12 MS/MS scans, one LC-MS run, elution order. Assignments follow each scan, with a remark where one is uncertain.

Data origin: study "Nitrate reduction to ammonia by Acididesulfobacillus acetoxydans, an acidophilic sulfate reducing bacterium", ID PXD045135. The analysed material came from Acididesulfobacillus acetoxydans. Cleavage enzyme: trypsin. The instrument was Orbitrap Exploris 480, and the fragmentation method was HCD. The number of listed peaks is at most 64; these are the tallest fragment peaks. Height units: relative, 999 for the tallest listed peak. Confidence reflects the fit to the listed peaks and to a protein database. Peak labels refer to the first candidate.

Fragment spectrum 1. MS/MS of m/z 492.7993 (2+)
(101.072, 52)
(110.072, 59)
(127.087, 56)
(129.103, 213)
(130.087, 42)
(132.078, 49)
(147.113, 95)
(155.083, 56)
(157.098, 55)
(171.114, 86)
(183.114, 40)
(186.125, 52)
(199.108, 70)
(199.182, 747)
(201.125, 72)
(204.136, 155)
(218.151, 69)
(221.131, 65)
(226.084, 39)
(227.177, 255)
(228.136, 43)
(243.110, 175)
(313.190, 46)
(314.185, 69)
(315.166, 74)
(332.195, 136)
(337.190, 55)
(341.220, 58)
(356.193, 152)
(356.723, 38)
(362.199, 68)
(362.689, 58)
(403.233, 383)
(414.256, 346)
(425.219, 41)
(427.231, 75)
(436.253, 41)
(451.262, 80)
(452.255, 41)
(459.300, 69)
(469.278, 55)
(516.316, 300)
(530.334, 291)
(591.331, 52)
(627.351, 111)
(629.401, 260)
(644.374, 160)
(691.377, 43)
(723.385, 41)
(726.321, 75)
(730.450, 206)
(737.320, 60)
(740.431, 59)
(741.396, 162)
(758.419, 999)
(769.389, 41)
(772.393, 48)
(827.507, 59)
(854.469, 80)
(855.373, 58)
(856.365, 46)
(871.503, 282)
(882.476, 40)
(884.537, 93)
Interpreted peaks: 147.113: y1+, 204.136: y2+, 332.195: y3+, 403.233: y4+, 516.316: y5+, 644.374: y6+, 758.419: y7+, 871.503: y8+, 436.253: y8++, 227.177: b2+, 341.220: b3+, 469.278: b4+, 129.103: y1-H2O+, 130.087: y1-NH3+, 186.125: y2-H2O+, 314.185: y3-H2O+, 315.166: y3-NH3+, 627.351: y6-NH3+, 741.396: y7-NH3+, 854.469: y8-NH3+, 452.255: b4-NH3+, 199.182: a2+, 228.136: internal LN, 243.110: internal NQ, 313.190: internal QIA, 356.193: internal LNQ, 427.231: internal NQIA, 101.072: imm Q
Shortlist: {"ILNQIAQGK": "confident, 99%"}
Further peaks fit a co-eluting peptide: VGPTVAAAVAK/2 at m/z 492.30, with 157.098: b2+, 218.151: y2+, 530.334: y6+, 629.401: y7+, 730.450: y8+, 827.507: y9+

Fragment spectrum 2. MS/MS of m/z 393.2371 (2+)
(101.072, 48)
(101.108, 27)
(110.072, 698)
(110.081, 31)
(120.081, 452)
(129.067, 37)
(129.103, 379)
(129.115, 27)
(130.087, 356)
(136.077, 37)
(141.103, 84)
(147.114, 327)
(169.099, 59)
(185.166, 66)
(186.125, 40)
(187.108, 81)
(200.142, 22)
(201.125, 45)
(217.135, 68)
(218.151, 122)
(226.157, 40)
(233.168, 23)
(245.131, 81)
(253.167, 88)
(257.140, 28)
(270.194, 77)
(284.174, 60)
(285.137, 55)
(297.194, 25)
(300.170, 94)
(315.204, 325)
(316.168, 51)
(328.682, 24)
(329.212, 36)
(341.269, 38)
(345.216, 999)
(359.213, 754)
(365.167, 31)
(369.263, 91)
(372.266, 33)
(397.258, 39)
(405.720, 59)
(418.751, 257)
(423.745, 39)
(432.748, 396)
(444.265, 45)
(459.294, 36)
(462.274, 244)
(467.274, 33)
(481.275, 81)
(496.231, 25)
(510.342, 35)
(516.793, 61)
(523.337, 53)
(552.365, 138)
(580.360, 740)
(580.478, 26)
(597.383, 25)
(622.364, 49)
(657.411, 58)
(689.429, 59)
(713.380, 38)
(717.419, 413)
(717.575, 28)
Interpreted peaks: 147.114: y1+, 284.174: y2+, 397.258: y3+, 510.342: y4+, 657.411: y5+, 329.212: y5++, 129.067: b2+, 129.103: y1-H2O+, 130.087: y1-NH3+, 101.072: a2+, 101.108: imm K, 110.072: imm H, 120.081: imm F
Shortlist: {"GAFLIHK": "probable, 90%"}
Further peaks fit a co-eluting peptide: IRVPGGHFPAK/3 at m/z 393.57, with 218.151: y2+, 270.194: b2+, 315.204: y3+, 369.263: b3+, 462.274: y4+, 523.337: b5+, 580.360: b6+, 713.380: y7+, 717.419: b7+

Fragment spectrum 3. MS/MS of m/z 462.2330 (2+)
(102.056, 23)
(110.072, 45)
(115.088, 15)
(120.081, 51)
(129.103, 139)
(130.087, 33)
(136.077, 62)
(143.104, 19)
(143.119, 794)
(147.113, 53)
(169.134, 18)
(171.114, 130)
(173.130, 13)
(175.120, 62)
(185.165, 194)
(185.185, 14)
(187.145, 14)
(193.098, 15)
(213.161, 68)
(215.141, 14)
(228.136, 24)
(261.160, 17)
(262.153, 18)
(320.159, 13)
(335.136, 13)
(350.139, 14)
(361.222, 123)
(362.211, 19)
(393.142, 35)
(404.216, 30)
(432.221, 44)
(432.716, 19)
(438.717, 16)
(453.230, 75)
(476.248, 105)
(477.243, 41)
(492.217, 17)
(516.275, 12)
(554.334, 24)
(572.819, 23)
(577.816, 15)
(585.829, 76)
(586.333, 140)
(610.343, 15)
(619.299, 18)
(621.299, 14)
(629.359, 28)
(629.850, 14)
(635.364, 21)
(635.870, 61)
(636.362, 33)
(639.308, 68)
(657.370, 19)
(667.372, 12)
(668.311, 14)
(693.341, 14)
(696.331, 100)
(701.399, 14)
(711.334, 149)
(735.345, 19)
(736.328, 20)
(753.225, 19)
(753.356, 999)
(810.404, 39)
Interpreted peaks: 175.120: y1+, 262.153: y2+, 361.222: y3+, 476.248: y4+, 639.308: y5+, 320.159: y5++, 696.331: y6+, 753.356: y7+, 171.114: b2+, 228.136: b3+, 621.299: y5-H2O+, 735.345: y7-H2O+, 736.328: y7-NH3+, 143.119: a2+, 453.230: prec-H2O++, 393.142: internal GGYD, 136.077: imm Y
Shortlist: {"GIGGYDVSR": "confident, 99%"}

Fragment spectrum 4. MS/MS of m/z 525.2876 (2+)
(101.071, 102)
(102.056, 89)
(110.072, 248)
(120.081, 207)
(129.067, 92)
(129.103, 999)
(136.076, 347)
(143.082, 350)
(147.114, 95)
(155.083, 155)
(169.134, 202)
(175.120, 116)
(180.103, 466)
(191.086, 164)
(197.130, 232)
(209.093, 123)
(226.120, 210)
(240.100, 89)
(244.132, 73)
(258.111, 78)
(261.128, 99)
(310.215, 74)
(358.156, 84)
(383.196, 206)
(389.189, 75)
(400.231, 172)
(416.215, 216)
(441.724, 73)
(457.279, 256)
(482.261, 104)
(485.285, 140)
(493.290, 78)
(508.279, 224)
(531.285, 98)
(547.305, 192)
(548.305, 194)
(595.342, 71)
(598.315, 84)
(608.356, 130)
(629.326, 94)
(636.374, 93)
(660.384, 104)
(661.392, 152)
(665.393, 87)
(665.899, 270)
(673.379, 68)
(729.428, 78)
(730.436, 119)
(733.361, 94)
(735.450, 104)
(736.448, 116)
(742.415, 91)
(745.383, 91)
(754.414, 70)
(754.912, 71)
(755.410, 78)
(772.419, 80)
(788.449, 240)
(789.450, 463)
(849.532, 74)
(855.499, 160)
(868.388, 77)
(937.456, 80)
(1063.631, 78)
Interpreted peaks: 147.114: y1+, 548.305: y5+, 661.392: y6+, 789.450: y7+, 261.128: b2+, 389.189: b3+, 129.103: y1-H2O+, 531.285: y5-NH3+, 772.419: y7-NH3+, 197.130: b2-CH4SO+, 493.290: prec-CH4SO++, 101.071: imm Q
Shortlist: {"M[+15.9949]IQLTNVSK": "probable, 90%"}

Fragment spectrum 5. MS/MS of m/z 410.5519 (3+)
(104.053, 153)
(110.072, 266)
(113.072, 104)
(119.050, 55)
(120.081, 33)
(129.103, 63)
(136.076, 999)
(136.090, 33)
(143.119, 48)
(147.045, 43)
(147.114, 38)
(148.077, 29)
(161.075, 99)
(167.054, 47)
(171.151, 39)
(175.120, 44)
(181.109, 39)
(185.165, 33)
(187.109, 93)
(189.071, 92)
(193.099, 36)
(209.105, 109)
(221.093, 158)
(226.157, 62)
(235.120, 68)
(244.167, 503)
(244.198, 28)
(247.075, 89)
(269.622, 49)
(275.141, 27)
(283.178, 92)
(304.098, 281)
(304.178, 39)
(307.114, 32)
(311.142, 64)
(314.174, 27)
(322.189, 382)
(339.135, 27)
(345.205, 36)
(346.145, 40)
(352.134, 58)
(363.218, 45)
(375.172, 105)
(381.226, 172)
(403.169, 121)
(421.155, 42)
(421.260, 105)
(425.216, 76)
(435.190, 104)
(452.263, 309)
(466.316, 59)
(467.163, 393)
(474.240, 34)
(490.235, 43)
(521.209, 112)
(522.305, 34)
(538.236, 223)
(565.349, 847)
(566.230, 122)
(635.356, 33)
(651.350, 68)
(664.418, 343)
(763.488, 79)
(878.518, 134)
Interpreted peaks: 147.114: y1+, 244.167: y2+, 381.226: y3+, 452.263: y4+, 565.349: y5+, 283.178: y5++, 664.418: y6+, 763.488: y7+, 878.518: y8+, 221.093: b2+, 352.134: b3+, 467.163: b4+, 566.230: b5+, 129.103: y1-H2O+, 226.157: y2-H2O+, 363.218: y3-H2O+, 193.099: a2+, 538.236: a5+, 161.075: internal GM-CO, 181.109: internal AH-CO, 189.071: internal GM, 209.105: internal AH, 235.120: internal HP, 247.075: internal MD, 304.098: internal GMD, 314.174: internal DVV, 322.189: internal LAH, 346.145: internal MDV, 403.169: internal GMDV, 421.260: internal VLAH, 104.053: imm M, 110.072: imm H, 136.076: imm Y
Shortlist: {"YGMDVVLAHPK": "confident, 99%"}

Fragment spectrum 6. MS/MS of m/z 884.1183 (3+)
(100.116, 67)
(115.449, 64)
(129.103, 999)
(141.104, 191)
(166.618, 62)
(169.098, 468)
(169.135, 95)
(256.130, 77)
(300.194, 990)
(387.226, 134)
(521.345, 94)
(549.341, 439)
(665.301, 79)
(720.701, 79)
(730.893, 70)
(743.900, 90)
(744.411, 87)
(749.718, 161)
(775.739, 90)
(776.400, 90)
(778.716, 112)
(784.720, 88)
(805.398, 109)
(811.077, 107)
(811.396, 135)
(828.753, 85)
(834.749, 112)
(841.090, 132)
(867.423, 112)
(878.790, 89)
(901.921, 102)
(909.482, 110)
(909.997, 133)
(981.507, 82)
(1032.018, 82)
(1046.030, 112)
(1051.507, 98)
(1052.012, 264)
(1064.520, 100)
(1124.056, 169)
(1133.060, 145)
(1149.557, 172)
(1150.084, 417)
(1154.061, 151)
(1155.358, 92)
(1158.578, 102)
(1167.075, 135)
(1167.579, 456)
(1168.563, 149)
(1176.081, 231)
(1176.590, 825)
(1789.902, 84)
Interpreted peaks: 300.194: y3+, 387.226: y4+, 1051.507: y21++, 1149.557: y23++, 549.341: b5+, 743.900: b14++, 1176.081: b23++, 1124.056: b22-NH3++, 1167.075: b23-H2O++, 1167.579: b23-NH3++, 521.345: a5+, 256.130: internal SPA
Shortlist: {"[-17.0265]-QLKPVPAENRGDVVKSDSGESSSPAL": "possible, 60%", "another sequence or form": "possible, 40%"}

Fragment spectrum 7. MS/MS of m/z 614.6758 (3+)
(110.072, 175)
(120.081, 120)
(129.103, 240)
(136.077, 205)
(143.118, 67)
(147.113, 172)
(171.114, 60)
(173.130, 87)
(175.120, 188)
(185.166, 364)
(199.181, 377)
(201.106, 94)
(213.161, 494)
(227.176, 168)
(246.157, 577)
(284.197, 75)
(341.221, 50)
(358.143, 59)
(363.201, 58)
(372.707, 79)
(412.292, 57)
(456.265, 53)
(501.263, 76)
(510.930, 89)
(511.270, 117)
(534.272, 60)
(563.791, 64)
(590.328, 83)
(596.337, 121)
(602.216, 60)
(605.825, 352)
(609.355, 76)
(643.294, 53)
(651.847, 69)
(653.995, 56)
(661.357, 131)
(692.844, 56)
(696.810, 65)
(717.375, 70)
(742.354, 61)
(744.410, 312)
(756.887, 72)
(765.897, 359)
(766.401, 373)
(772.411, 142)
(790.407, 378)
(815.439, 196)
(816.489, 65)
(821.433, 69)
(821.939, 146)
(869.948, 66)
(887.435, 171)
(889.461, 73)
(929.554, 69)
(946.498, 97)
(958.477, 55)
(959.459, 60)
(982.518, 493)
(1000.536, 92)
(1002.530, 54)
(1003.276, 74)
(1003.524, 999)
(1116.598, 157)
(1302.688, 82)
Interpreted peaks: 147.113: y1+, 816.489: y7+, 1302.688: y11+, 651.847: y11++, 717.375: y12++, 765.897: y13++, 510.930: y13+++, 815.439: y14++, 213.161: b2+, 129.103: y1-H2O+, 756.887: y13-H2O++, 185.166: a2+, 766.401: y13++ isotope
Shortlist: {"VLVPMEDEIEIKNGKK": "probable, 90%"}

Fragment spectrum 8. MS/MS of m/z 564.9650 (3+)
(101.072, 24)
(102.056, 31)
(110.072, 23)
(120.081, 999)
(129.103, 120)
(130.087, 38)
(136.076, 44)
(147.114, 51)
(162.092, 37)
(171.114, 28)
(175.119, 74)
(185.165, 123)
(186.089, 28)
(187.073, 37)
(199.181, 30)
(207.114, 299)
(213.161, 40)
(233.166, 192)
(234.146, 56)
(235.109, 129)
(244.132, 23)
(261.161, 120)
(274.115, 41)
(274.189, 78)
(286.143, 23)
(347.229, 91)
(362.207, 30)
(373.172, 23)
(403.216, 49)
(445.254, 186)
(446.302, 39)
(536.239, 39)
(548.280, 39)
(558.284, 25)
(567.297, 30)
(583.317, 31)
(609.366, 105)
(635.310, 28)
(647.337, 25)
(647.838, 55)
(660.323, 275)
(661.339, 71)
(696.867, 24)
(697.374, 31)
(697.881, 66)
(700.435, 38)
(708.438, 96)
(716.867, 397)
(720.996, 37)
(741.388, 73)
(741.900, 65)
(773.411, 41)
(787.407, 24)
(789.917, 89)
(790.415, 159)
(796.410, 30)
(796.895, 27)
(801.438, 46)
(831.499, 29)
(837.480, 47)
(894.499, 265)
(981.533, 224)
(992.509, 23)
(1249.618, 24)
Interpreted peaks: 175.119: y1+, 445.254: y7++, 567.297: y9++, 660.323: y11++, 716.867: y12++, 773.411: y13++, 261.161: b2+, 801.438: y6-NH3+, 558.284: y9-H2O++, 233.166: a2+, 171.114: internal LG, 187.073: internal GE, 101.072: imm Q, 102.056: imm E, 120.081: imm F, 136.076: imm Y
Shortlist: {"FLLGEEDAPQVYRR": "probable, 90%"}
Further peaks fit a co-eluting peptide: FSGEVYVLSK/2 at m/z 564.80, with 147.114: y1+, 234.146: y2+, 235.109: b2+, 347.229: y3+, 446.302: y4+, 609.366: y5+, 708.438: y6+, 837.480: y7+, 894.499: y8+, 981.533: y9+

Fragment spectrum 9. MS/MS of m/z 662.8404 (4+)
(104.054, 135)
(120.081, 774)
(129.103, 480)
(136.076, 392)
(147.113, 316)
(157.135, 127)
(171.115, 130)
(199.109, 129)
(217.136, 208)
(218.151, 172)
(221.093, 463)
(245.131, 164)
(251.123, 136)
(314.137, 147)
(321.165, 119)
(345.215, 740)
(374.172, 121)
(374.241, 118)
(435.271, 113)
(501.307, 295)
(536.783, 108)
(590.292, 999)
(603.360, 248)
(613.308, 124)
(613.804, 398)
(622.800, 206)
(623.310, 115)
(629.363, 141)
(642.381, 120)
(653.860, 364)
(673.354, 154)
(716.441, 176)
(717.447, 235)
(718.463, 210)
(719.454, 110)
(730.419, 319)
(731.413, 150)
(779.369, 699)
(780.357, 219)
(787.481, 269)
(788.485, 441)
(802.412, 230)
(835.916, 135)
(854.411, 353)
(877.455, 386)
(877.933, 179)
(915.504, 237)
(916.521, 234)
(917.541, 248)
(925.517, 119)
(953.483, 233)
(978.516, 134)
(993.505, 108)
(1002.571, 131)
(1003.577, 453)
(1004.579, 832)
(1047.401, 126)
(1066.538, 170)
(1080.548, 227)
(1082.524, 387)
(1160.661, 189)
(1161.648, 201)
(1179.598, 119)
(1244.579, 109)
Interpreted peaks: 147.113: y1+, 345.215: y3+, 501.307: y5+, 629.363: y6+, 730.419: y7+, 978.516: y9+, 171.115: b2+, 1244.579: b12+, 622.800: b12++, 779.369: b15++, 835.916: b16++, 129.103: y1-H2O+, 613.804: b12-H2O++, 877.933: b17-NH3++, 314.137: internal PTD, 120.081: imm F
Shortlist: {"LGSDGKLHDSFSPTDLTFTQGVPTK": "probable, 90%"}
Further peaks fit a co-eluting peptide: FPEVYNEGLMK/2 at m/z 663.83, with 245.131: b2+, 374.172: b3+, 854.411: y7+, 953.483: y8+, 1082.524: y9+

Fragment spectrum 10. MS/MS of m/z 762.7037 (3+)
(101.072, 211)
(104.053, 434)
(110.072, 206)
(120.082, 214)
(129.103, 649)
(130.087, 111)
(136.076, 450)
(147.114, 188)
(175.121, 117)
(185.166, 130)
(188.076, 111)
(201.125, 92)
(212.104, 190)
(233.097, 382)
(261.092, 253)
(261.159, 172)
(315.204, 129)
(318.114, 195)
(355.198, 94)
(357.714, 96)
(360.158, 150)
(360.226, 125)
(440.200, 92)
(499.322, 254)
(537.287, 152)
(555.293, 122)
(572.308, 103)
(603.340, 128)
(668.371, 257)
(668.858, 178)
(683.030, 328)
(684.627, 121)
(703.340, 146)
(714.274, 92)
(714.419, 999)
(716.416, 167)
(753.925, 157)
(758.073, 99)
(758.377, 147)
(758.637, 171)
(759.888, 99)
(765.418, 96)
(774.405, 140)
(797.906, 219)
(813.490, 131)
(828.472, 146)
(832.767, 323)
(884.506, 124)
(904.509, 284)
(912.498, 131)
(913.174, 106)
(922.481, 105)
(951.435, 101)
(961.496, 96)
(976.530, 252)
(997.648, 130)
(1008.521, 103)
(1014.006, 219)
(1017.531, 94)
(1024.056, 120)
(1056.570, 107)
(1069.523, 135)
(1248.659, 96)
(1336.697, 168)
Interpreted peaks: 147.114: y1+, 261.159: y3+, 360.226: y4+, 714.419: y7+, 357.714: y7++, 813.490: y8+, 261.092: b2+, 318.114: b3+, 129.103: y1-H2O+, 130.087: y1-NH3+, 537.287: y10-H2O++, 759.888: y14-H2O++, 1069.523: y20-NH3++, 233.097: a2+, 355.198: internal PEK, 360.158: internal PFD, 104.053: imm M, 120.082: imm F, 136.076: imm Y
Shortlist: {"MEGFDLGNSPFDYVPEKVGGK": "probable, 90%"}

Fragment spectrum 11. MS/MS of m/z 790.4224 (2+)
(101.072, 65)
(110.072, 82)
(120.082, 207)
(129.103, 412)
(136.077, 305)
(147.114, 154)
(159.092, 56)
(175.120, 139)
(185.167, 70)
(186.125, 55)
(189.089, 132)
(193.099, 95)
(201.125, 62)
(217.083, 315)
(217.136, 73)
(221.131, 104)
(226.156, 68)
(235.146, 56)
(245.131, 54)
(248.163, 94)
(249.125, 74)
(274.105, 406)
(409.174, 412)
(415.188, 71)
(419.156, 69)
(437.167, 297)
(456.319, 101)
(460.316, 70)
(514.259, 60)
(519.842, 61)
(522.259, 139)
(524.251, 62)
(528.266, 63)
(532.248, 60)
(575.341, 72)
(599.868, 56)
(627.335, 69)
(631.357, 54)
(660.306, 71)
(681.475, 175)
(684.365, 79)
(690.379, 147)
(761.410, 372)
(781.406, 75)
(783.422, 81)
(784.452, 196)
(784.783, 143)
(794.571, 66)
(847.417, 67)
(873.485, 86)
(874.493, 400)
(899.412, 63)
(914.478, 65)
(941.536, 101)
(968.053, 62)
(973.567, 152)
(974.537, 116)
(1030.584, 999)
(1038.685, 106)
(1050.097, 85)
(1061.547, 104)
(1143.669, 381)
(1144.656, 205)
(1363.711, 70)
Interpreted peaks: 147.114: y1+, 248.163: y2+, 460.316: y4+, 575.341: y5+, 690.379: y6+, 761.410: y7+, 874.493: y8+, 973.567: y9+, 1030.584: y10+, 1143.669: y11+, 217.083: b2+, 274.105: b3+, 437.167: b4+, 129.103: y1-H2O+, 419.156: b4-H2O+, 532.248: b5-H2O+, 189.089: a2+, 409.174: a4+, 781.406: prec-H2O++, 201.125: internal VT, 415.188: internal LADD, 136.077: imm Y
Shortlist: {"SEGYIGVLADDLVTK": "confident, 99%"}

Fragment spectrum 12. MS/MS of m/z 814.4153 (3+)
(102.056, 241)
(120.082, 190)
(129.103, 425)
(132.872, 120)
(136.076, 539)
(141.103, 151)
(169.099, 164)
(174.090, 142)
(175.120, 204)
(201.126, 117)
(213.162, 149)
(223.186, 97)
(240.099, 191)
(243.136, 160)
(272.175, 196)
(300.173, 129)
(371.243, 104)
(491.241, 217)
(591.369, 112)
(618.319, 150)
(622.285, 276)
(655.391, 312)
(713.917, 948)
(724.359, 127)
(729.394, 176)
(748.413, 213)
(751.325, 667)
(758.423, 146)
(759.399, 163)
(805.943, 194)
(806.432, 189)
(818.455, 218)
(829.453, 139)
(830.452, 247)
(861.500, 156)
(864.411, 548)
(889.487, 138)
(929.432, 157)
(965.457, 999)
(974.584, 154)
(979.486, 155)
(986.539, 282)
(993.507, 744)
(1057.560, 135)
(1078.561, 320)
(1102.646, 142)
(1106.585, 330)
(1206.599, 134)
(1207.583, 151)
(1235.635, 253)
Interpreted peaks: 175.120: y1+, 491.241: y4+, 622.285: y5+, 751.325: y6+, 864.411: y7+, 965.457: y8+, 1206.599: y10+, 213.162: b2+, 591.369: b5+, 993.507: b9+, 1106.585: b10+, 1235.635: b11+, 618.319: b11++, 102.056: imm E
Shortlist: {"VIQHLSEGEIEQLTLEMANMR": "confident, 99%"}